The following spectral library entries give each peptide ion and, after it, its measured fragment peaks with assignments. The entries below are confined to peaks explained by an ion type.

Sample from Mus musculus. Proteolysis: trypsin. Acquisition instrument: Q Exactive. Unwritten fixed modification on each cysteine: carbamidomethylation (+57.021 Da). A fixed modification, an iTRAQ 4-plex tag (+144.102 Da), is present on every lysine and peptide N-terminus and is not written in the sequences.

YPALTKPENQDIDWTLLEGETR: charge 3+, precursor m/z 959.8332
141.102|80 "internal-PA-CO"
145.109|999 "tag ion"
159.091|113 "W immonium"
169.097|243 "internal-PA"
175.119|308 "y1"
259.140|63 "y2-NH3"
276.166|497 "y2"
280.177|298 "a1"
282.181|82 "internal-PAL"
308.172|453 "b1"
370.258|60 "internal-KP"
374.253|114 "internal-TK"
462.230|384 "y4"
476.262|160 "b3"
487.337|80 "internal-LTK"
584.231|107 "internal-PENQD"
589.347|71 "b4"
591.275|144 "y5"
655.427|525 "internal-PALTK"
704.357|193 "y6"
817.441|126 "y7"
918.489|217 "y8"
1104.569|743 "y9"
1219.595|162 "y10"
1332.679|158 "y11"
1915.894|77 "y16"
Estimated confidence: 0.99

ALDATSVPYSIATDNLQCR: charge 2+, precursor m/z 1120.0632
145.109|101 "tag ion"
158.092|43 "y1-NH3"
175.119|114 "y1"
188.151|139 "a1"
216.146|215 "b1"
301.237|43 "a2"
318.123|71 "y2-NH3"
329.230|169 "b2"
330.145|62 "internal-PYS-H2O"
348.155|81 "internal-PYS"
444.257|999 "b3"
446.181|45 "y3-NH3"
461.241|31 "internal-PYSI"
463.208|35 "y3"
515.294|450 "b4"
532.278|39 "internal-PYSIA"
576.292|34 "y4"
588.347|37 "a5"
598.332|220 "b5-H2O"
616.342|147 "b5"
673.306|62 "y5-NH3"
685.364|363 "b6-H2O"
690.335|466 "y5"
703.376|117 "b6"
784.432|110 "b7-H2O"
805.367|38 "y6"
977.446|118 "y8"
1177.561|69 "y10"
1340.619|40 "y11"
1419.667|33 "y12-H2O"
1420.660|57 "y12-NH3"
1437.679|407 "y12"
1623.775|44 "y14"
Estimated confidence: 0.99

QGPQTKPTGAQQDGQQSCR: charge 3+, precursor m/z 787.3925
101.071|105 "Q immonium"
145.109|507 "tag ion"
175.119|230 "y1"
226.119|60 "internal-PQ"
245.173|136 "a1"
273.167|357 "b1"
283.140|108 "internal-GPQ"
318.122|96 "y2-NH3"
335.149|82 "y2"
422.182|85 "y3"
455.773|77 "b6-H2O++"
456.269|100 "b6-NH3++"
464.779|212 "b6++"
550.238|120 "y4"
599.363|64 "internal-PQTK"
627.858|62 "b10++"
735.320|999 "y6"
850.348|154 "y7"
928.548|64 "b6"
978.408|185 "y8"
1089.436|90 "y9-NH3"
1106.458|89 "y9"
1234.516|194 "y11"
1335.568|64 "y12"
1415.599|90 "y13-NH3"
1432.623|398 "y13"
Estimated confidence: 0.99